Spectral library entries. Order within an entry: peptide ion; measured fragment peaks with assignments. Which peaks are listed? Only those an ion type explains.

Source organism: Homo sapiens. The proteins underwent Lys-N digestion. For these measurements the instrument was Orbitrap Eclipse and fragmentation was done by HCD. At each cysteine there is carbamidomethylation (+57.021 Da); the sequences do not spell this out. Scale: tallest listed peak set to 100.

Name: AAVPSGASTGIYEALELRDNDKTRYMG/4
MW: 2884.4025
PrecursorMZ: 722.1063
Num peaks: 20
136.076 100 immonium Y
143.081 43 b2
157.097 20 internal-PS-CO
185.091 23 internal-PS
197.128 29 internal-VP
242.114 24 internal-PSG
242.148 20 b3
313.150 25 internal-PSGA
684.849 20 y11++
749.346 19 y12++
755.382 35 y6
805.907 56 y13++
841.417 90 y14++
905.939 77 y15++
987.474 89 y16++
1072.521 97 y18++
1123.057 44 y19++
1166.578 54 y20++
1230.607 32 y22++
1274.114 54 y23++
Probability correct: 0.99